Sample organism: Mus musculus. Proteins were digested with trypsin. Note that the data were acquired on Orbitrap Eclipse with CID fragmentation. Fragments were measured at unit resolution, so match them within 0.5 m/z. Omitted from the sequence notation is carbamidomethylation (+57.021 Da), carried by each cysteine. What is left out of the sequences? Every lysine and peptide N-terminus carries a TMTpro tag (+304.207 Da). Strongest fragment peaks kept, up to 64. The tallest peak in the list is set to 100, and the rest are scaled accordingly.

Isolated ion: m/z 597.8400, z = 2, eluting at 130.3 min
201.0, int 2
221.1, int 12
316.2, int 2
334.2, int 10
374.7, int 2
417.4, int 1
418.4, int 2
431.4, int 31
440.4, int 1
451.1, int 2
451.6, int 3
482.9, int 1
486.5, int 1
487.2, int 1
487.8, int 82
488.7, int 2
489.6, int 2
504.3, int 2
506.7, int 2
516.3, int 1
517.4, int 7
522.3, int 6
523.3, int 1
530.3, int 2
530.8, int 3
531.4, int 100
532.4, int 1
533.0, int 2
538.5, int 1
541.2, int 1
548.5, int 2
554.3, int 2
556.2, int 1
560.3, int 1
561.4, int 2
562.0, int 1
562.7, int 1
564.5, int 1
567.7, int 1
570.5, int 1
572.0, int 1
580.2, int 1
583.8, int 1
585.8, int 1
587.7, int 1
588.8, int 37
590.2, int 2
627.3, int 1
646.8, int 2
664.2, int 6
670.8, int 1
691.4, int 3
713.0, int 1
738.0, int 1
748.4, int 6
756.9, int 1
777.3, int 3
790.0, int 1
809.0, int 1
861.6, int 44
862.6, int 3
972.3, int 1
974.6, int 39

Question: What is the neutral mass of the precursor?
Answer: 1193.665 Da, i.e. (m/z − 1.00728) × 2.

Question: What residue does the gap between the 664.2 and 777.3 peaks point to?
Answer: The gap is 113.1, which matches leucine or isoleucine (L/I), residue mass 113.1.

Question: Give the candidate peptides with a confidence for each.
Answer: LLCGLLSD
Confidence: 99%

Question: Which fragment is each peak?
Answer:
221.1: y2
334.2: y3
531.4: b2
532.4: b2 13C
588.8: precursor-H2O(2+)
664.2: y6
691.4: b3
748.4: b4
777.3: y7
861.6: b5
862.6: b5 13C
974.6: b6